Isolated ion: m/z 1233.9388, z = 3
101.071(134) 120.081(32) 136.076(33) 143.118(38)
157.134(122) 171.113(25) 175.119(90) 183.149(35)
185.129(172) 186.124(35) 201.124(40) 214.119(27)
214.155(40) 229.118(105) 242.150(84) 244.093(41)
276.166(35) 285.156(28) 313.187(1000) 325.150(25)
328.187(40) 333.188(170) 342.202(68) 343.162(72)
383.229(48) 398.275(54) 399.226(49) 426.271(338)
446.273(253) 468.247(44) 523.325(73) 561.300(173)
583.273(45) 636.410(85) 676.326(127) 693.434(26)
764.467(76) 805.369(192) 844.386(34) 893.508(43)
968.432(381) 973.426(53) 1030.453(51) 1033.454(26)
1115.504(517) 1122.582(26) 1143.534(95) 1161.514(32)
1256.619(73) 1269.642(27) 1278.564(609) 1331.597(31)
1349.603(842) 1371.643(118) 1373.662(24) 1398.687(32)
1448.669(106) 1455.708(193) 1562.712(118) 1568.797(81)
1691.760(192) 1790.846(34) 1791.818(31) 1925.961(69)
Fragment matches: 175.119 y1 +R | 276.166 y2 +T | 333.188 y3 +G | 446.273 y4 +L | 561.300 y5 +D | 676.326 y6 +D | 805.369 y7 +E | 968.432 y8 +Y | 1115.504 y9 +F | 1278.564 y10 +Y | 1349.603 y11 +A | 1448.669 y12 +V | 1562.712 y13 +N | 1691.760 y14 +E | 185.129 b2 +AI | 313.187 b3 +Q | 426.271 b4 +L | 523.325 b5 +P | 636.410 b6 +I | 693.434 b7 +G | 764.467 b8 +A | 893.508 b9 +E | 1122.582 b11 +DN | 1269.642 b12 +F | 1398.687 b13 +E | 1455.708 b14 +G | 1568.797 b15 +I | 1331.597 y11-H2O | 157.134 a2 | 398.275 a4 | 143.118 int IG-CO | 171.113 int IG | 186.124 int NV-CO | 201.124 int ID-CO | 214.119 int NV | 214.155 int IQ-CO | 229.118 int ID | 242.150 int IQ | 244.093 int EN | 285.156 int NVA | 325.150 int VEN-H2O | 328.187 int DLV | 342.202 int IID | 343.162 int VEN | 399.226 int GIID | 468.247 int PIGAE | 583.273 int PIGAED | 101.071 imm Q | 120.081 imm F | 136.076 imm Y
Likeliest peptide: AIQLPIGAEDNFEGIIDLVENVAYFYEDDLGTR
Match confidence: firm, 99%
Formula: C167H251N39O56 | Calculated monoisotopic mass: 3698.7992 Da | Mass error: -1.2 ppm | Matched intensity: 91% | Bond coverage: 27 of 32 | Protein: Elongation factor G (fusA, P80868) | Protein positions: 161-193 | Protein's organism: Bacillus subtilis | Observed mass: 3698.795 Da | Order taken from the database: A1-I2, D10-N11, I16-V19

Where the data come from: Source species: Bacillus subtilis subsp. subtilis str. 168. B. subtilis 168 cells crosslinked in cell with DSSO or untreated, lysed, native size-exclusion co-fractionation, trypsin digestion, C18 cleanup; label-free LC-MS/MS on Q Exactive HF with Ultimate 3000, 90 min gradient; MaxQuant peak lists. Sample conditions: strain: 168. Enzymatic digestion was performed using trypsin.